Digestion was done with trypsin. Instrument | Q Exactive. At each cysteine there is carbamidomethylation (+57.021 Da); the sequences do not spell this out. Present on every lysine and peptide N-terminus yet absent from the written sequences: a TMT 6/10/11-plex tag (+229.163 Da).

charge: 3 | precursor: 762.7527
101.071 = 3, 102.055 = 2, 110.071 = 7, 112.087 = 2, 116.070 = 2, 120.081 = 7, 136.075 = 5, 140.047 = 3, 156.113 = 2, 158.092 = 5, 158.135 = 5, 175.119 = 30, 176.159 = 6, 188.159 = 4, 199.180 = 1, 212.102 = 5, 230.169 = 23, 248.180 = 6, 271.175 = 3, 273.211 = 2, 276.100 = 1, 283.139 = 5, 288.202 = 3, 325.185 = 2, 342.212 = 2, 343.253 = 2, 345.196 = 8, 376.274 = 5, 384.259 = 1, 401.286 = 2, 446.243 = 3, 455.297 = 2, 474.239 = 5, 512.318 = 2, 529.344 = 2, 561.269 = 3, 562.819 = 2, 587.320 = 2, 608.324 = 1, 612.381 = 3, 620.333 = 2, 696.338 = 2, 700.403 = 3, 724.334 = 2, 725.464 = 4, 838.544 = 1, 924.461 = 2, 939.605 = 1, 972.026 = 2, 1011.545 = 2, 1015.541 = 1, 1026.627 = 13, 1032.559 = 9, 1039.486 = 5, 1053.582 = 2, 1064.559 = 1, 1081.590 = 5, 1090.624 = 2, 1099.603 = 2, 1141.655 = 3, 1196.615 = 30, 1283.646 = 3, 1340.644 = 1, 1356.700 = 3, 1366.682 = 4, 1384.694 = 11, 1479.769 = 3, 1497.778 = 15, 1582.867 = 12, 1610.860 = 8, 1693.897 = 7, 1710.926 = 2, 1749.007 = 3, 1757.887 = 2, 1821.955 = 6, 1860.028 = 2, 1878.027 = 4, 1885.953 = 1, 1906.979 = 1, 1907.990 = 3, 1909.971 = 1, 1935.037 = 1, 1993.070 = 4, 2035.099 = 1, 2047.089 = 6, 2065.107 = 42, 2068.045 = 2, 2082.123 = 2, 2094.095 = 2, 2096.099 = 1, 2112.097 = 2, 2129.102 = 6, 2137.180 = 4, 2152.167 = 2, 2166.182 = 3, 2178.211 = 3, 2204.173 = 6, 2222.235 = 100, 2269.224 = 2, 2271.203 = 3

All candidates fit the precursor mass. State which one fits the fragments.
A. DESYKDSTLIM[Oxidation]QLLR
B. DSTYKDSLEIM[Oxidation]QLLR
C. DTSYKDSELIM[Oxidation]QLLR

A (DESYKDSTLIM[Oxidation]QLLR).

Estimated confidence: 99%
Peaks accounted for:
m/z 101.071: immonium Q
m/z 102.055: immonium E
m/z 112.087: immonium R-NH3
m/z 136.075: immonium Y
m/z 158.092: y1-NH3
m/z 175.119: y1
m/z 230.169: whole tag
m/z 271.175: y2-NH3
m/z 288.202: y2
m/z 345.196: b1
m/z 384.259: y3-NH3
m/z 401.286: y3
m/z 446.243: a2
m/z 474.239: b2
m/z 512.318: y4-NH3
m/z 529.344: y4
m/z 561.269: b3
m/z 612.381: y5-CH4SO
m/z 696.338: a4
m/z 724.334: b4
m/z 725.464: y6-CH4SO
m/z 838.544: y7-CH4SO
m/z 1026.627: y9-CH4SO
m/z 1064.559: b5-NH3
m/z 1081.590: b5
m/z 1090.624: y9
m/z 1141.655: y10-CH4SO
m/z 1196.615: b6
m/z 1283.646: b7
m/z 1356.700: a8
m/z 1366.682: b8-H2O
m/z 1384.694: b8
m/z 1479.769: b9-H2O
m/z 1497.778: b9
m/z 1582.867: a10
m/z 1610.860: b10
m/z 1693.897: b11-CH4SO
m/z 1749.007: y13-CH4SO
m/z 1757.887: b11
m/z 1821.955: b12-CH4SO
m/z 1885.953: b12
m/z 1935.037: b13-CH4SO
m/z 2094.095: b14-H2O